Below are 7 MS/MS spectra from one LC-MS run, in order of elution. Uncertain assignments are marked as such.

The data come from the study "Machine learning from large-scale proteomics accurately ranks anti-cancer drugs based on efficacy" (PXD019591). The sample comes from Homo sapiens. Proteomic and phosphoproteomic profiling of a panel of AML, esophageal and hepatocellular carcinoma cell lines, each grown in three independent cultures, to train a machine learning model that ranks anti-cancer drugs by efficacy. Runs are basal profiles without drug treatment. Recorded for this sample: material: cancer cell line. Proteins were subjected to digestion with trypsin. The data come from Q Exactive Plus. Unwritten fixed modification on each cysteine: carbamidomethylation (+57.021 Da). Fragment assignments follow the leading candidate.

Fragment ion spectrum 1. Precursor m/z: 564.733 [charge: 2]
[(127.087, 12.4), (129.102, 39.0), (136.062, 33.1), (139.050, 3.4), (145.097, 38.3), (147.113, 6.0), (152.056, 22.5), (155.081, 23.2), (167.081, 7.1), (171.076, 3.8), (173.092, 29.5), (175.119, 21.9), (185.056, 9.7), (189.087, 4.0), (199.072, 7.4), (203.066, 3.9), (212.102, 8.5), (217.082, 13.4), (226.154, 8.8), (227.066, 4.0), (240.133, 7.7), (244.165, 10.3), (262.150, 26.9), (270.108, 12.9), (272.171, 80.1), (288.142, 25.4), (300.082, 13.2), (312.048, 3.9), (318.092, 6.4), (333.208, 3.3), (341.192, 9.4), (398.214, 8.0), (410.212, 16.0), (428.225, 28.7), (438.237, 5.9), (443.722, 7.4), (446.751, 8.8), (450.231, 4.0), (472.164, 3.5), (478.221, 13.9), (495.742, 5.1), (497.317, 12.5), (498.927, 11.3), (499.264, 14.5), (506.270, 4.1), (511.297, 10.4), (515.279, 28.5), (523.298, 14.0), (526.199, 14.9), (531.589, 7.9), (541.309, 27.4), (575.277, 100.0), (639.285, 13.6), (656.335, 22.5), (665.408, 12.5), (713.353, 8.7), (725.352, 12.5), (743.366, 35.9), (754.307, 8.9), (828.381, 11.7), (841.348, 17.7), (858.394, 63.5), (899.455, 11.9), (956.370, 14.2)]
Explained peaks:
- a2, 145.097
- b2-H2O, 155.081
- b2, 173.092
- y1, 175.119
- internal DS-H2O, 185.056
- internal TD-CO, 189.087
- internal TD-H2O, 199.072
- internal DS, 203.066
- internal TD, 217.082
- b3-H2O, 270.108
- y2, 272.171
- internal DSD-H2O, 300.082
- internal DSD, 318.092
- y3-H3PO4, 341.192
- y4-H3PO4, 428.225
- b5-H2O, 472.164
- y4, 526.199
- y5-H3PO4, 541.309
- y5, 639.285
- y6-H3PO4, 656.335
- y7-H3PO4, 743.366
- y6, 754.307
- y7, 841.348
- y8-H3PO4, 858.394
- y8, 956.370
Possible peptides:
- ATDSDLSS(ph)PR (firm, 98%)
Protein: BUD13 homolog (BUD13, Q9BRD0)
Location: 351-360
Stretches of unproven order: A1-T2, S7-S8

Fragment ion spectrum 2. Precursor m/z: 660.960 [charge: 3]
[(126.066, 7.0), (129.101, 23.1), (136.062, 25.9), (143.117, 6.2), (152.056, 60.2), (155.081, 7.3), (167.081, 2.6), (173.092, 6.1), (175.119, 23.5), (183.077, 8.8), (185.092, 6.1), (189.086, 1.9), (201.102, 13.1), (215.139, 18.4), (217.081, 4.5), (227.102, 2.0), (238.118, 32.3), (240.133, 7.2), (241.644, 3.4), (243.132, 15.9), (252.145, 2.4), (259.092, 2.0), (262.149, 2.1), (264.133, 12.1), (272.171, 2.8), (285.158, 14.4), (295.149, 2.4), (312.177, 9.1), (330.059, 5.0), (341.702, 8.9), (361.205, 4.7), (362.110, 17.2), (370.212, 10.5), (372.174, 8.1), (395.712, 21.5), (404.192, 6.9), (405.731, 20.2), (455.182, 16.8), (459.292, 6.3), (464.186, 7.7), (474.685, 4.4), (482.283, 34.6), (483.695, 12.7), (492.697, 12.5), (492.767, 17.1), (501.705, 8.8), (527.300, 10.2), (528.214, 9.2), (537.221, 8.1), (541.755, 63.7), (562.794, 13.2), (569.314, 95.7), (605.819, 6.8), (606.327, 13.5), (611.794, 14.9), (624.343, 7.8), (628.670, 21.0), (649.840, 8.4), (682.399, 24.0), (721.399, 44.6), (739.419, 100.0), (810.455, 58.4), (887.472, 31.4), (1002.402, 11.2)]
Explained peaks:
- a2, 173.092
- y1, 175.119
- b2-H2O, 183.077
- y4^2, 241.644
- y5^2, 285.158
- y2-NH3, 295.149
- y2, 312.177
- y6^2, 341.702
- y7-H2O^2, 361.205
- y7^2, 370.212
- y8^2, 405.731
- y4, 482.283
- b10-H3PO4^2, 501.705
- b11-H3PO4^2, 537.221
- y5, 569.314
- y6, 682.399
- y7, 739.419
- y8, 810.455
- b10-H3PO4, 1002.402
Possible peptides:
- EAEKS(ph)EDSSGAAGLSGLHR (speculative, 35%)
- EAEKSEDSS(ph)GAAGLSGLHR (speculative, 30%)
- EAEKSEDS(ph)SGAAGLSGLHR (speculative, 25%)
Protein: Protein polybromo-1 (PBRM1, Q86U86)
Location: 927-945

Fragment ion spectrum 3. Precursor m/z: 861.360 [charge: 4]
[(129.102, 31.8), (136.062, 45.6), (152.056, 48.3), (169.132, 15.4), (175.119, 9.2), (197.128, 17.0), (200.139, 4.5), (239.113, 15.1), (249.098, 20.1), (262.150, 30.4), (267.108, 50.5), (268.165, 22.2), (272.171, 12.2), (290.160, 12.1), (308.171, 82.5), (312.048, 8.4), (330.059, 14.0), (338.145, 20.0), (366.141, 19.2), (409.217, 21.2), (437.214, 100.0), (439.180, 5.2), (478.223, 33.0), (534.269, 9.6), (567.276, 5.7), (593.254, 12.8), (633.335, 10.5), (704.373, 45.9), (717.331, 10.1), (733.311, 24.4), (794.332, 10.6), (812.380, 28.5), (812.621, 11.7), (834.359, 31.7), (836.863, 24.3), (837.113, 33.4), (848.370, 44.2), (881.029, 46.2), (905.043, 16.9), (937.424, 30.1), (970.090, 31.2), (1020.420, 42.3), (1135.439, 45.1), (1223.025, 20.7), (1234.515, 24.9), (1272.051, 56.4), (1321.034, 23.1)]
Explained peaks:
- internal PV-CO, 169.132
- y1, 175.119
- internal PV, 197.128
- internal AK, 200.139
- internal HE-CO, 239.113
- internal HE-H2O, 249.098
- y2, 262.150
- internal HE, 267.108
- internal PVA, 268.165
- b3-H2O, 290.160
- b3, 308.171
- internal AHE, 338.145
- a4, 409.217
- b4, 437.214
- internal PPED, 439.180
- y4, 478.223
- b5, 534.269
- internal PPEDK, 567.276
- y5, 593.254
- b6, 633.335
- b7, 704.373
- y14-H3PO4^2, 717.331
- y7-H3PO4, 733.311
- y8-H3PO4, 834.359
- p-H3PO4^4, 836.863
- p-H3PO4^4 13C, 837.113
- b15^2, 848.370
- y10-H3PO4, 1020.420
- y11-H3PO4, 1135.439
- y12-H3PO4, 1234.515
- y24-H3PO4^2, 1321.034
Possible peptides:
- VAHEPVAPPEDKES(ph)ESEAKVDGETAS(ph)DSESR (tentative, 55%)
- VAHEPVAPPEDKESES(ph)EAKVDGETAS(ph)DSESR (speculative, 35%)
Protein: Phosphatidate cytidylyltransferase 2 (CDS2, O95674)
Location: 8-38

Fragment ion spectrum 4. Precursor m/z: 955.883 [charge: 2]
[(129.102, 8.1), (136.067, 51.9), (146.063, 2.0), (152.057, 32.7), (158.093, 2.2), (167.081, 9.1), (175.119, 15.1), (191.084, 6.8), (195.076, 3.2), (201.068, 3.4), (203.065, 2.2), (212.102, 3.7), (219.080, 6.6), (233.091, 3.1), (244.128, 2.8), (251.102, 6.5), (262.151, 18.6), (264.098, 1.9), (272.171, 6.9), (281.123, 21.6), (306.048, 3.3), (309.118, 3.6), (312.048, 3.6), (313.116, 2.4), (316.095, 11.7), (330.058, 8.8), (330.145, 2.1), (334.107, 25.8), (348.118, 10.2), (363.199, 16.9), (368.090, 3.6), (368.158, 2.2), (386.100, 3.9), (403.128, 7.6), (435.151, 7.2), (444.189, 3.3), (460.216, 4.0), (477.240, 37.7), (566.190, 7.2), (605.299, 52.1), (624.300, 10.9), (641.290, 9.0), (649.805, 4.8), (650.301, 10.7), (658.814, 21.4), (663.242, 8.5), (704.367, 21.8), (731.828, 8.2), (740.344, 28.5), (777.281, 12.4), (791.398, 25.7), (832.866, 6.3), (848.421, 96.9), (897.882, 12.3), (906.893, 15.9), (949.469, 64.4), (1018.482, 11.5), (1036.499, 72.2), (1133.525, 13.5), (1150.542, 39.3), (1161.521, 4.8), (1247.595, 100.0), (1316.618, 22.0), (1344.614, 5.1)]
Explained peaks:
- y1-NH3, 158.093
- y1, 175.119
- a2, 191.084
- b2-H2O, 201.068
- internal SD, 203.065
- internal PN, 212.102
- b2, 219.080
- internal GSV, 244.128
- y2, 262.151
- b3-H2O, 316.095
- b3, 334.107
- y3, 363.199
- y4-NH3, 460.216
- y4, 477.240
- b5-H3PO4, 566.190
- y5, 605.299
- y12^2, 624.300
- y13-H3PO4^2, 658.814
- b6-H3PO4, 663.242
- y6, 704.367
- y14-H3PO4^2, 740.344
- b7-H3PO4, 777.281
- y7, 791.398
- y8, 848.421
- p-H3PO4^2, 906.893
- y9, 949.469
- y10-H2O, 1018.482
- y10, 1036.499
- y11-NH3, 1133.525
- y11, 1150.542
- y12, 1247.595
- y13-H3PO4, 1316.618
Possible peptides:
- MSDYS(ph)PNSTGSVQNTSR (firm, 99%)
Protein: 3'-5' RNA nuclease TATDN2 (TATDN2, Q93075)
Location: 416-432
Stretches of unproven order: M1-S2, Y4-S5

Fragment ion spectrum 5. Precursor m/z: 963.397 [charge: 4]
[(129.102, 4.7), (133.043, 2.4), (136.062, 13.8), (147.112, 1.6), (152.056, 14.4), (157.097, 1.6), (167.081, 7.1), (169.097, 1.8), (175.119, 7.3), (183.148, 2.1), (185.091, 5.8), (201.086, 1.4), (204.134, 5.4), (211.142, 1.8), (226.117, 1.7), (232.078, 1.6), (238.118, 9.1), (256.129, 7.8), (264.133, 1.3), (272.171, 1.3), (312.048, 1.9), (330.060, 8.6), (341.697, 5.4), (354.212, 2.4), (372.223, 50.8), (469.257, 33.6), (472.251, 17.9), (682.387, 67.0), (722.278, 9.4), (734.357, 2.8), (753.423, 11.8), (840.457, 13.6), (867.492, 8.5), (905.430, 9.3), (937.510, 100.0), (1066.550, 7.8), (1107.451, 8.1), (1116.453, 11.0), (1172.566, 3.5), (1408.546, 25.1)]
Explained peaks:
- imm. C(cam), 133.043
- internal PS-CO, 157.097
- internal PS-H2O, 167.081
- internal PA, 169.097
- y1, 175.119
- internal PL-CO, 183.148
- internal PS, 185.091
- internal AE, 201.086
- internal PL, 211.142
- internal APS-H2O, 238.118
- internal APS, 256.129
- y6^2, 341.697
- y9^2, 469.257
- y4, 472.251
- y6, 682.387
- b7, 722.278
- y7, 753.423
- y8, 840.457
- y9, 937.510
- y10, 1066.550
- b26-H3PO4^2, 1408.546
Possible peptides:
- GDNPNSHPEPAPSCEREPS(ph)GDENCAEPSAPLPAER (tentative, 45%)
- GDNPNSHPEPAPS(ph)CEREPSGDENCAEPSAPLPAER (tentative, 45%)
Protein: Chromodomain-helicase-DNA-binding protein 6 (CHD6, Q8TD26)
Location: 2662-2696

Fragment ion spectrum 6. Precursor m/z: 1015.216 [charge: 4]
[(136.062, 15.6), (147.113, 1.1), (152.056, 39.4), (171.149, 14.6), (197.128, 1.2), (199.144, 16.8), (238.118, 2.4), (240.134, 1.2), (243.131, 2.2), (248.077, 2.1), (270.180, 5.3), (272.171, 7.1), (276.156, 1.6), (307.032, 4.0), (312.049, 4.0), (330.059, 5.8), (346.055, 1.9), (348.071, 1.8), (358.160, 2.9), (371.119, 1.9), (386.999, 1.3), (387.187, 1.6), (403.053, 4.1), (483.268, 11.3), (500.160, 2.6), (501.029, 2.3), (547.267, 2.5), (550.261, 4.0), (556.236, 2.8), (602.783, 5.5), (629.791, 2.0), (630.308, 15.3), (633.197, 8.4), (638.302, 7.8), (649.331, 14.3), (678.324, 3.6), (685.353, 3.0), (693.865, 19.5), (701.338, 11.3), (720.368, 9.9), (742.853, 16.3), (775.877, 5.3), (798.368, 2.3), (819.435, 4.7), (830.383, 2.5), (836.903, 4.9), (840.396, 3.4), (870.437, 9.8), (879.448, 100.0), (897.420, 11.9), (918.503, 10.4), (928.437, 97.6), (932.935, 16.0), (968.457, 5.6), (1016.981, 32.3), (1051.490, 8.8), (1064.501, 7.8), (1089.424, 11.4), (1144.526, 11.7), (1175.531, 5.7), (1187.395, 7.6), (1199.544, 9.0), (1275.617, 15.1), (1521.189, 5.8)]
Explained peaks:
- y1, 147.113
- a2, 171.149
- b2, 199.144
- internal PAA, 240.134
- b3, 270.180
- y2, 276.156
- y3-H2O, 387.187
- internal PVESH, 550.261
- internal PESNQ, 556.236
- y5, 630.308
- internal PVESHV, 649.331
- y19^3, 678.324
- y6, 701.338
- y14^2, 775.877
- b8, 819.435
- y7, 830.383
- y15^2, 840.396
- y16^2, 897.420
- b9, 918.503
- y17^2, 932.935
- y18^2, 968.457
- y19^2, 1016.981
- y20-H3PO4^2, 1051.490
- y9, 1064.501
- y22-H3PO4^2, 1144.526
- y10-NH3, 1175.531
Possible peptides:
- VVAPVESHVPESNQAQGES(ph)PAANEGTTVQHPEAPQEEK (good, 90%)
Protein: Msx2-interacting protein (SPEN, Q96T58)
Location: 2348-2385
Stretches of unproven order: P4-H8, P10-S19, G25-Q29, H30-P31, P34-E36

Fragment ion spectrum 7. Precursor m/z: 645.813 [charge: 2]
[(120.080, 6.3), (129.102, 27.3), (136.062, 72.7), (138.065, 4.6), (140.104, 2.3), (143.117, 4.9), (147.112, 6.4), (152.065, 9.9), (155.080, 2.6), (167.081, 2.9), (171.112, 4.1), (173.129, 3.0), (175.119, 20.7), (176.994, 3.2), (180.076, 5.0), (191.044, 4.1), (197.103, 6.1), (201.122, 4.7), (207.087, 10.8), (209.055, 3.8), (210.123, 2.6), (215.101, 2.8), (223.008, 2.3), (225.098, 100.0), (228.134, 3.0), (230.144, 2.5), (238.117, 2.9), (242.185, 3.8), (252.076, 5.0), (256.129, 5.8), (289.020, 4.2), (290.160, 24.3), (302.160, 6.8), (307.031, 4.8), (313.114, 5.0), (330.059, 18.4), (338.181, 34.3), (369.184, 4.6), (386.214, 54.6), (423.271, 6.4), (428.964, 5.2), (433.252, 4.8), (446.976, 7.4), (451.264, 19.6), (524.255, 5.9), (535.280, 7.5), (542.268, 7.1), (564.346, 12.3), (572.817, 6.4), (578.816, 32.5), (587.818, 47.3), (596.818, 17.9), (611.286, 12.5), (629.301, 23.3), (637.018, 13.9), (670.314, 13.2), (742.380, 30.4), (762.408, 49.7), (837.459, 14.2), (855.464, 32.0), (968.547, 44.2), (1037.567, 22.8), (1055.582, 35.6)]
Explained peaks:
- internal SL-CO, 173.129
- y1, 175.119
- a2, 197.103
- internal SL, 201.122
- b2-H2O, 207.087
- b2, 225.098
- b3, 338.181
- y3-NH3, 369.184
- y3, 386.214
- a4, 423.271
- b4-H2O, 433.252
- b4, 451.264
- y5-H3PO4, 542.268
- b5, 564.346
- p-H3PO4^2, 596.818
- y6-H3PO4, 629.301
- y7-H3PO4, 742.380
- y8-H3PO4, 855.464
- y9-H3PO4, 968.547
- y10-H3PO4, 1055.582
Possible peptides:
- HSLLLSSS(ph)PNR (fair, 75%)
- HSLLLSS(ph)SPNR (speculative, 20%)
- HSLLLS(ph)SSPNR (speculative, 5%)